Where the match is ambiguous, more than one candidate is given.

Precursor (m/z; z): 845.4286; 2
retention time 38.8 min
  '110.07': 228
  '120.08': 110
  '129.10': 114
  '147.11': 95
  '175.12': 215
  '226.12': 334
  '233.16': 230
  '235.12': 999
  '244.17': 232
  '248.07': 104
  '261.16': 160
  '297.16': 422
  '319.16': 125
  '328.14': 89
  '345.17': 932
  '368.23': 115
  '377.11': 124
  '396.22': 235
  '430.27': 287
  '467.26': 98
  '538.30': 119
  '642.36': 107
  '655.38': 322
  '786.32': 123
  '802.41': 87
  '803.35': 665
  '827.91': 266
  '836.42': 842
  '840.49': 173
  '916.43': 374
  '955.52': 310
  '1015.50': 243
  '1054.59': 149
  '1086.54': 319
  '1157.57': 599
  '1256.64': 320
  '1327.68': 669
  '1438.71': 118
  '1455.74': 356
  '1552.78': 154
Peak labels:
175.12  y1 +R
803.35  y8
916.43  y9 +L
1015.50  y10 +V
1086.54  y11 +A
1157.57  y12 +A
1256.64  y13 +V
1327.68  y14 +A
1455.74  y15 +Q
1552.78  y16 +P
235.12  b2 +HP
786.32  y8-17
1438.71  y15-17
345.17  b3-18
836.42  parent-18(2+)
226.12  int(PQ)
297.16  int(PQA)
396.22  int(PQAV)
467.26  int(PQAVA)
538.30  int(PQAVAA)
110.07  immonium H
Candidate sequences: {"HPQAVAAVLPAGGC[+57.0215]GER": 0.99}
Calculated mass: 1688.8417 Da
Matched intensity: 72%
Taxon: Homo sapiens
Order taken from the database: P10-E16

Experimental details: The sample comes from Homo sapiens. Sample details: clinical group: histologically normal; time: adult; material: frontal cortex; extract: basic reversed-phase peptide fractionation; method: basic reversed-phase fractionation, LTQ Orbitrap Elite; fraction: 10. Peptides were produced with trypsin as the protease. Fragmentation = HCD.